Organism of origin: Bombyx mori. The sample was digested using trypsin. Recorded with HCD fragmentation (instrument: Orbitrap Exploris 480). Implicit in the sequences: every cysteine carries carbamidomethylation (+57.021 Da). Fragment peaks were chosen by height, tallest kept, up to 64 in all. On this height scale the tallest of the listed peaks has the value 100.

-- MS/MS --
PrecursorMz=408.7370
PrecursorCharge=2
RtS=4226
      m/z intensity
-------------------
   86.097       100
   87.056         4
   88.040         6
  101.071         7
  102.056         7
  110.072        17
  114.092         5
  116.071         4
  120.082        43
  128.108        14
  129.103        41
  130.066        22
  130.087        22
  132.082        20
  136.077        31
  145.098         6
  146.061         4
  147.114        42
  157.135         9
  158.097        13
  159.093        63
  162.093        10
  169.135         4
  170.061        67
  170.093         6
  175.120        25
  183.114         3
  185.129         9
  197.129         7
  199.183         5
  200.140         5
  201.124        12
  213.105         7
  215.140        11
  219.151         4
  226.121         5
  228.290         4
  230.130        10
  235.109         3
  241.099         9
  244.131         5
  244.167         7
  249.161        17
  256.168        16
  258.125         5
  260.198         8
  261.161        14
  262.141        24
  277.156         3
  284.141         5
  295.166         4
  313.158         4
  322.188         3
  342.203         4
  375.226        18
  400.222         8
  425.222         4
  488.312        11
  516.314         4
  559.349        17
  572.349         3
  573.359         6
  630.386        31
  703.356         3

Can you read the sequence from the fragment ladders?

The neutral mass is 815.459 Da for the 2+ precursor at m/z 408.7370.

y series, reading in from the C-terminus, initial value water plus a proton (19.018):
y1 147.114: +128.096 = K
y2 262.141: +115.027 = D
y3 375.226: +113.085 = L/I
y4 488.312: +113.086 = L/I
y5 559.349: +71.037 = A
y6 630.386: +71.037 = A
From the end of the y ladder to the whole peptide (MH+): 186.08 = W

The matching peptide is WAALLDK; 815.454 Da is its calculated mass. Note that the steps do not separate L from I.

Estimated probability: 99%
Ion assignments:
86.097	imm. L/I
159.093	imm. W
147.114	y1
129.103	y1-H2O
630.386	y6
262.141	y2
130.087	y1-NH3
375.226	y3
559.349	y5
256.168	internal AAL
488.312	y4
230.130	a2
400.222	p-NH3²⁺
88.040	imm. D
258.125	b2
244.131	y2-H2O
342.203	internal LLD